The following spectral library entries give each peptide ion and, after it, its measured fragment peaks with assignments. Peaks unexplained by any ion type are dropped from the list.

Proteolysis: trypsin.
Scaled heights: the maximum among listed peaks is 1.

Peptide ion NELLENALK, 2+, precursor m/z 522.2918
84.045; 0.162 (immonium E-H2O)
84.082; 0.290 (immonium K-NH3)
86.097; 1.000 (immonium L/I)
87.056; 0.142 (a1+)
102.055; 0.188 (immonium E)
129.102; 0.230 (y1-H2O+)
130.087; 0.143 (y1-NH3+)
147.113; 0.199 (y1+)
199.181; 0.435 (int LL-CO)
215.139; 0.074 (int EL-CO)
216.098; 0.412 (a2+)
226.082; 0.219 (b2-H2O+)
227.176; 0.177 (int LL)
242.185; 0.017 (y2-H2O+)
243.134; 0.029 (int EL)
244.093; 0.387 (b2+)
260.196; 0.205 (y2+)
299.173; 0.019 (int NAL)
315.132; 0.023 (int ENA)
331.233; 0.024 (y3+)
339.167; 0.049 (b3-H2O+)
340.150; 0.026 (b3-NH3+)
357.177; 0.184 (b3+)
428.213; 0.075 (int LENA)
445.278; 0.107 (y4+)
470.262; 0.028 (b4+)
556.308; 0.027 (y5-H2O+)
574.321; 0.208 (y5+)
687.404; 0.381 (y6+)
800.489; 0.233 (y7+)
Confidence in the match: secure, 99%

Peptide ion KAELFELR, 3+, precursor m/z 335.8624
84.045; 0.060 (immonium E-H2O)
84.082; 0.333 (immonium K-NH3)
86.097; 0.174 (immonium L/I)
102.055; 0.089 (immonium E)
120.081; 1.000 (immonium F)
158.093; 0.071 (y1-NH3+)
175.119; 0.159 (y1+)
182.129; 0.017 (b2-H2O+)
200.122; 0.018 (y3-H2O++)
200.140; 0.035 (b2+)
201.087; 0.019 (int AE)
213.123; 0.022 (b4-NH3++)
271.176; 0.024 (y2-NH3+)
288.203; 0.306 (y2+)
311.172; 0.043 (b3-H2O+)
329.182; 0.082 (b3+)
399.235; 0.149 (y3-H2O+)
414.273; 0.039 (a4+)
417.246; 0.311 (y3+)
424.256; 0.038 (b4-H2O+)
442.266; 0.178 (b4+)
564.314; 0.055 (y4+)
Confidence in the match: secure, 99%

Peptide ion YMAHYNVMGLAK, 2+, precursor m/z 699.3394
104.053; 0.119 (immonium M)
110.072; 1.000 (immonium H)
129.103; 0.715 (y1-H2O+)
130.087; 0.532 (y1-NH3+)
136.076; 0.450 (immonium Y)
147.113; 0.784 (y1+)
181.108; 0.133 (int AH-CO)
200.140; 0.099 (y2-H2O+)
209.103; 0.447 (int AH)
218.150; 0.510 (y2+)
267.116; 0.687 (a2+)
295.111; 0.352 (b2+)
388.256; 0.131 (y4+)
475.214; 0.153 (a4+)
503.199; 0.102 (b4+)
516.767; 0.314 (y9++)
552.287; 0.323 (y10++)
732.406; 0.410 (y7+)
780.308; 0.118 (b6+)
879.371; 0.152 (b7+)
895.471; 0.665 (y8+)
1032.521; 0.316 (y9+)
1067.430; 0.352 (b9+)
1103.560; 0.302 (y10+)
Confidence in the match: secure, 99%

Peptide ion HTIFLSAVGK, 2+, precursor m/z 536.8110
84.081; 0.181 (immonium K-NH3)
86.097; 0.255 (immonium L/I)
110.072; 1.000 (immonium H)
120.081; 0.065 (immonium F)
129.103; 0.243 (y1-H2O+)
130.086; 0.144 (y1-NH3+)
147.113; 0.160 (y1+)
159.076; 0.013 (int SA)
173.128; 0.017 (int LS-CO)
183.111; 0.013 (int LS-H2O)
186.124; 0.120 (y2-H2O+)
187.107; 0.022 (y2-NH3+)
201.124; 0.029 (int LS)
204.134; 0.439 (y2+)
211.119; 0.056 (a2+)
221.104; 0.024 (b2-H2O+)
239.115; 0.395 (b2+)
261.159; 0.015 (int IF)
303.204; 0.105 (y3+)
334.185; 0.019 (b3-H2O+)
352.197; 0.021 (b3+)
374.241; 0.063 (y4+)
461.272; 0.058 (y5+)
499.267; 0.021 (b4+)
527.806; 0.332 (precursor-H2O++)
681.367; 0.055 (b6-H2O+)
699.382; 0.014 (b6+)
721.421; 0.081 (y7+)
752.412; 0.123 (b7-H2O+)
770.414; 0.051 (b7+)
834.511; 0.169 (y8+)
851.477; 0.051 (b8-H2O+)
869.488; 0.015 (b8+)
935.552; 0.028 (y9+)
Confidence in the match: secure, 99%

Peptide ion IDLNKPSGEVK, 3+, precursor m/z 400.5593
84.045; 0.023 (immonium E-H2O)
84.081; 0.366 (immonium K-NH3)
86.097; 1.000 (immonium L/I)
87.056; 0.020 (immonium N)
129.102; 0.471 (y1-H2O+)
130.086; 0.265 (y1-NH3+)
147.113; 0.290 (y1+)
201.123; 0.312 (a2+)
229.119; 0.115 (b2+)
243.144; 0.039 (int NK)
246.181; 0.205 (y2+)
470.227; 0.049 (int PSGEV)
486.275; 0.032 (y9++)
543.793; 0.144 (y10++)
598.320; 0.033 (y6-H2O+)
616.330; 0.362 (y6+)
744.425; 0.038 (y7+)
Confidence in the match: secure, 99%